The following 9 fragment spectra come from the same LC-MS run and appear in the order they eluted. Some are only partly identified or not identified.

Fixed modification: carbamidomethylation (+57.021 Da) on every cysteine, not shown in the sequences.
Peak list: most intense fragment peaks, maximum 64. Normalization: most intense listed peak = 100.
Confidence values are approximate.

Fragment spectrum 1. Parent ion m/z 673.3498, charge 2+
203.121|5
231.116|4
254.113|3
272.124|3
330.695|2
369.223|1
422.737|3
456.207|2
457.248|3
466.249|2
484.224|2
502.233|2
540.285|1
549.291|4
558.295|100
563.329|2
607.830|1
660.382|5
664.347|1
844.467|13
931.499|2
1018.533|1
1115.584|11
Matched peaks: 369.223: y_3, 563.329: y_5, 660.382: y_6, 330.695: y_6 2+, 844.467: y_8, 422.737: y_8 2+, 931.499: y_9, 466.249: y_9 2+, 1018.533: y_10, 1115.584: y_11, 558.295: y_11 2+, 607.830: y_12 2+, 231.116: b_2, 502.233: b_5, 457.248: y_9-H2O 2+, 549.291: y_11-H2O 2+, 484.224: b_5-H2O, 203.121: a_2, 664.347: precursor-H2O 2+, 254.113: PSS-H2O internal, 272.124: PSS internal, 456.207: PSSPS internal
ID: MVPSSPSPPPPPR - 99%
Intensity explained: 99%

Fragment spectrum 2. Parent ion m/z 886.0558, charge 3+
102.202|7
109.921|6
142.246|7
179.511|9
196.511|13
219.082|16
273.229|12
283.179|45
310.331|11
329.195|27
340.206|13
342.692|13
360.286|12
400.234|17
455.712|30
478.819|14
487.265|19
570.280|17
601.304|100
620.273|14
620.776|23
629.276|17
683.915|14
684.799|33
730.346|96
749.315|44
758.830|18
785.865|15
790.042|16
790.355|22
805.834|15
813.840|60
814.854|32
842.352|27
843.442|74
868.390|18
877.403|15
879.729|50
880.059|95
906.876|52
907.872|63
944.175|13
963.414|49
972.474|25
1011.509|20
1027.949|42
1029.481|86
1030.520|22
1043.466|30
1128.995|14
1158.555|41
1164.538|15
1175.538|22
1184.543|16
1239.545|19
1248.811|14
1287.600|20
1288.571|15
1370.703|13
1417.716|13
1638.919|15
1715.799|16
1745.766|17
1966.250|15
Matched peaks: 329.195: y_3, 400.234: y_4, 487.265: y_5, 601.304: y_7, 730.346: y_8, 843.442: y_9, 972.474: y_10, 1029.481: y_11, 1158.555: y_12, 1287.600: y_13, 620.776: b_13 2+, 1128.995: b_23 2+, 1011.509: y_11-H2O, 1175.538: y_24-NH3 2+, 805.834: b_16-NH3 2+, 880.059: precursor-H2O 3+, 283.179: PGK internal
ID: MASPGKPGADEAQEEEGELEGGSAGPR - 90%
Intensity explained: 42%

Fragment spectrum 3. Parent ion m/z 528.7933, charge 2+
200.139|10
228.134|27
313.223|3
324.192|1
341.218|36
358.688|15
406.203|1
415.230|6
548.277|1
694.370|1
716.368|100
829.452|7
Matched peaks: 406.203: y_4, 548.277: y_6, 716.368: y_8, 358.688: y_8 2+, 829.452: y_9, 415.230: y_9 2+, 228.134: b_2, 341.218: b_3, 324.192: b_3-NH3, 200.139: a_2, 313.223: a_3
ID: NLIPAAAGSSR - 90%
Intensity explained: 99%

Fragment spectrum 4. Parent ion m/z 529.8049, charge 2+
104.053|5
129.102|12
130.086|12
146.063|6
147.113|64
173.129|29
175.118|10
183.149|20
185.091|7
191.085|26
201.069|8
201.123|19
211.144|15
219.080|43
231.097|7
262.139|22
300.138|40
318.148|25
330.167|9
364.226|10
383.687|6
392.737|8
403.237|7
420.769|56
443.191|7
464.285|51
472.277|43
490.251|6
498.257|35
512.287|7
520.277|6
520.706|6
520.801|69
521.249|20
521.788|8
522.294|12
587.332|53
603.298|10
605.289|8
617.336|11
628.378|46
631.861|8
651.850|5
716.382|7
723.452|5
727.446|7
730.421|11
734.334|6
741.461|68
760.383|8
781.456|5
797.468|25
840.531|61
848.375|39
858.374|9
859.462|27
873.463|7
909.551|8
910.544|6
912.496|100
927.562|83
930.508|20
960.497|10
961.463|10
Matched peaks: 147.113: y_1, 262.139: y_2, 472.277: y_4, 628.378: y_5, 741.461: y_6, 840.531: y_7, 420.769: y_7 2+, 927.562: y_8, 464.285: y_8 2+, 219.080: b_2, 318.148: b_3, 587.332: b_5, 797.468: b_7, 912.496: b_8, 129.102: y_1-H2O, 130.086: y_1-NH3, 723.452: y_6-H2O, 909.551: y_8-H2O, 910.544: y_8-NH3, 201.069: b_2-H2O, 300.138: b_3-H2O, 191.085: a_2, 520.801: precursor-H2O 2+, 183.149: PL-CO internal, 211.144: PL internal, 104.053: imm M
ID: MSVLRPLDK - 99%
Intensity explained: 69%

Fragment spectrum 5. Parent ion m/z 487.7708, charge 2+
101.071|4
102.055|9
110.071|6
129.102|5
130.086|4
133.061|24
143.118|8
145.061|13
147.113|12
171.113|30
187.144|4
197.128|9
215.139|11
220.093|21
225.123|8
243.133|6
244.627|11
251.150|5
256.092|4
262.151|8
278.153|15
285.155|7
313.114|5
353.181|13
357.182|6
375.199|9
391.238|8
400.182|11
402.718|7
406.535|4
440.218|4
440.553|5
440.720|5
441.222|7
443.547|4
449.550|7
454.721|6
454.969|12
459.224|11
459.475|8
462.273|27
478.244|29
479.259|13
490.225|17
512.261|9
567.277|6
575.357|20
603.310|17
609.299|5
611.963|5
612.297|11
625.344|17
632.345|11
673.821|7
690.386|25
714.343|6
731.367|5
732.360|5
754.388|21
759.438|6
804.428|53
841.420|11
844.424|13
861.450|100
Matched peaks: 147.113: y_1, 278.153: y_2, 391.238: y_3, 462.273: y_4, 575.357: y_5, 690.386: y_6, 804.428: y_7, 402.718: y_7 2+, 861.450: y_8, 171.113: b_2, 285.155: b_3, 400.182: b_4, 129.102: y_1-H2O, 130.086: y_1-NH3, 844.424: y_8-NH3, 567.277: b_6-NH3, 143.118: a_2, 479.259: precursor-NH3 2+
ID: LGNDIALMK - 99%
Intensity explained: 46%

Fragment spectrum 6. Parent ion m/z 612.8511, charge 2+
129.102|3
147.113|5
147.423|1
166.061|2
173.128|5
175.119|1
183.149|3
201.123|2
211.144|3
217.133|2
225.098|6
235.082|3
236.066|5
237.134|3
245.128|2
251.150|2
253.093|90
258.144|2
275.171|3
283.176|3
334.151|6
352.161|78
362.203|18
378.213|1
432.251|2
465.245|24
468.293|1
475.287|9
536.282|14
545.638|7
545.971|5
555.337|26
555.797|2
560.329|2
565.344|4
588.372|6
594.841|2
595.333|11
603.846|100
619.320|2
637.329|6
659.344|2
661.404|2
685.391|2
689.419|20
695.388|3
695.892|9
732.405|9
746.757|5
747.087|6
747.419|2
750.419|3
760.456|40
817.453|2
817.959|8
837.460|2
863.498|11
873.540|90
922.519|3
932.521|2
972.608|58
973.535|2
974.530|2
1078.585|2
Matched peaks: 147.113: y_1, 275.171: y_2, 362.203: y_3, 475.287: y_4, 588.372: y_5, 689.419: y_6, 760.456: y_7, 873.540: y_8, 972.608: y_9, 555.337: y_10 2+, 253.093: b_2, 352.161: b_3, 465.245: b_4, 536.282: b_5, 637.329: b_6, 750.419: b_7, 863.498: b_8, 432.251: b_8 2+, 1078.585: b_10, 129.102: y_1-H2O, 258.144: y_2-NH3, 235.082: b_2-H2O, 334.151: b_3-H2O, 619.320: b_6-H2O, 732.405: b_7-H2O, 932.521: b_9-H2O, 225.098: a_2, 603.846: precursor-H2O 2+, 173.128: LS-CO internal, 201.123: LS internal, 237.134: HV internal
ID: DHVLATILSQK - 99%
Intensity explained: 85%

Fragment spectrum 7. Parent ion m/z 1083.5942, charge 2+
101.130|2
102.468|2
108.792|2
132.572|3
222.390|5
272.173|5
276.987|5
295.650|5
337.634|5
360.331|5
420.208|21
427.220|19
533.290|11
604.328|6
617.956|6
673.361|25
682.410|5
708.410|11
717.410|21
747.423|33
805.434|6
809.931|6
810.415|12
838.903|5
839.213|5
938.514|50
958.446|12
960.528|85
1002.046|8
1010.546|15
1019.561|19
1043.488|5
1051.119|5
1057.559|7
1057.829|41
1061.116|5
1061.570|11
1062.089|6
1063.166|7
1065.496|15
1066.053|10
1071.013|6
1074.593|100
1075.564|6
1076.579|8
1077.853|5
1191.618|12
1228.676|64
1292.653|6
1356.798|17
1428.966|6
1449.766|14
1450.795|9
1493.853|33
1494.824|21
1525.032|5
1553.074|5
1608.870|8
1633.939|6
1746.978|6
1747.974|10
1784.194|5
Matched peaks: 420.208: y_4, 533.290: y_5, 604.328: y_6, 717.410: y_7, 1228.676: y_12, 1356.798: y_13, 1493.853: y_14, 747.423: y_14 2+, 1608.870: y_15, 960.528: y_18 2+, 673.361: b_6, 810.415: b_7, 938.514: b_8, 1449.766: b_13, 1746.978: b_16, 1010.546: b_19 2+, 1002.046: b_19-NH3 2+, 1074.593: precursor-H2O 2+, 427.220: PTLD internal, 1747.974: b_16 isotope
ID: VFPTLDHKPVTVDLAIGSEK - 99%
Intensity explained: 63%

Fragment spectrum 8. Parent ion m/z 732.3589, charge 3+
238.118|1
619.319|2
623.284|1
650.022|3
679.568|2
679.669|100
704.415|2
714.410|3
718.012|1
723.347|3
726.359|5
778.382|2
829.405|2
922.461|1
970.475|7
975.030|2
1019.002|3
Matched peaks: 778.382: y_14 2+, 970.475: y_17 2+, 1019.002: y_18 2+, 679.669: y_18 3+, 238.118: b_3-H2O, 726.359: precursor-H2O 3+
ID: GTPPWTPLSNVHELDTSSEK - 60%; alternatively something unlisted - 40%

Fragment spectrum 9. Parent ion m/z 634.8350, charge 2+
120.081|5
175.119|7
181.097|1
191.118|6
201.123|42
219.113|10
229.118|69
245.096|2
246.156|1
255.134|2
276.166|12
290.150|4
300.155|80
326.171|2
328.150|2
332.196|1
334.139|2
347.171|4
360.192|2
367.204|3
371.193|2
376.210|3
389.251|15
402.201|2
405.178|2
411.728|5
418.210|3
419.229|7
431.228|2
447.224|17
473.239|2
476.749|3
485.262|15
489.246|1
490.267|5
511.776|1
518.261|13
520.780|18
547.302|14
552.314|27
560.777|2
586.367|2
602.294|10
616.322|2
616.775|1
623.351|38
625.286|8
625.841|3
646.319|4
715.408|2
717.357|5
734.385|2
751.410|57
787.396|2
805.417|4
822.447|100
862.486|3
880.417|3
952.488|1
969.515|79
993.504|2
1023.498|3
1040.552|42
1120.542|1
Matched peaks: 175.119: y_1, 276.166: y_2, 389.251: y_3, 552.314: y_4, 623.351: y_5, 751.410: y_6, 376.210: y_6 2+, 822.447: y_7, 411.728: y_7 2+, 969.515: y_8, 485.262: y_8 2+, 1040.552: y_9, 520.780: y_9 2+, 229.118: b_2, 300.155: b_3, 447.224: b_4, 518.261: b_5, 646.319: b_6, 717.357: b_7, 880.417: b_8, 993.504: b_9, 734.385: y_6-NH3, 367.204: y_6-H2O 2+, 805.417: y_7-NH3, 952.488: y_8-NH3, 476.749: y_8-NH3 2+, 511.776: y_9-H2O 2+, 201.123: a_2, 419.229: a_4, 490.267: a_5, 191.118: AF-CO internal, 219.113: AF internal, 290.150: AFA internal, 332.196: LAF internal, 347.171: FAQ internal, 418.210: AFAQ internal, 120.081: imm F
ID: DLAFAQAYLTR - 99%
Intensity explained: 90%

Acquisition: Sample conditions: run type: standard. Precursor fragmentation: HCD. Source: synthetic peptides.